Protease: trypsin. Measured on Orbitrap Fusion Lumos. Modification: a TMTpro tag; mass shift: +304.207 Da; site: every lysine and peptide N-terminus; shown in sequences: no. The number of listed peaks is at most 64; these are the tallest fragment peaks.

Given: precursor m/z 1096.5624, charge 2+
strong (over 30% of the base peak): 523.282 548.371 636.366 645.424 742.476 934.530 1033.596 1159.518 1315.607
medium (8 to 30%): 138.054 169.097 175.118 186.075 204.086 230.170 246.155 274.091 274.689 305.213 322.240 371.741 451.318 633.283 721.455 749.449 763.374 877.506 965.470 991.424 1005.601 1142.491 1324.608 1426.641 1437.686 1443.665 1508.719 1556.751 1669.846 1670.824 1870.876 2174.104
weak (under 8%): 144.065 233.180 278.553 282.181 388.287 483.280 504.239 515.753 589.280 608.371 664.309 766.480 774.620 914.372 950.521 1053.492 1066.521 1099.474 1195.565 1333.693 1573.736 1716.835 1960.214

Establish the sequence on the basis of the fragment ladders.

Given a precursor m/z of 1096.5624 and a charge of 2+, the neutral mass equals 2191.110 Da.

y fragments, read from the C-terminus, starting with one water and one proton (19.018):
y1 175.118: +156.100 = R
y2 246.155: +71.037 = A
y4 504.239: +258.084 = a gap consistent with E + E
y5 633.283: +129.044 = E
y 991.424: +358.141 = unidentified residues
y 1159.518: +168.094 = a gap consistent with A + P
y 1315.607: +156.089 = a gap consistent with R, or G + V
y 1443.665: +128.058 = Q
y 1556.751: +113.086 = L/I
y 1669.846: +113.095 = L/I
The last y ion falls 522.27 short of MH+, which corresponds to a gap consistent with A + M(+15.99), or M + S, after taking off the terminal +304.21

The b series is read from the N-terminus and starts from a proton (1.007):
b 523.282: +522.275 = a gap consistent with A + M(+15.99), or M + S, after taking off the terminal +304.21
b 636.366: +113.084 = L/I
b 749.449: +113.083 = L/I
b 877.506: +128.057 = Q
b 934.530: +57.024 = G
b 1033.596: +99.066 = V

Result: <gap 522.275>LLQGV<gap 168.094><gap 358.141>E<gap 258.084>AR, incomplete where a mass is shown. Each L may be isoleucine.

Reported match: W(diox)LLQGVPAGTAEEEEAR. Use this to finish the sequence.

(tmtpro)-W(diox) accounts for the 522.275 gap (calc. 522.276).
PA accounts for the 168.094 gap (calc. 168.090).
GTAE accounts for the 358.141 gap (calc. 358.149).
EE accounts for the 258.084 gap (calc. 258.085).
Calculated mass 2191.108 Da; observed 2191.110 Da.

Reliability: 90%
Fragment matches: {"175.12": "y1", "246.16": "y2", "504.24": "y4", "633.28": "y5", "991.42": "y9", "1159.52": "y11", "1315.61": "y13", "1443.67": "y14", "1556.75": "y15", "1669.85": "y16", "523.28": "b1", "636.37": "b2", "749.45": "b3", "877.51": "b4", "934.53": "b5", "1033.60": "b6", "1142.49": "y11-NH3", "1426.64": "y14-NH3", "608.37": "a2", "721.46": "a3", "1005.60": "a6", "169.10": "int PA", "305.21": "whole tag"}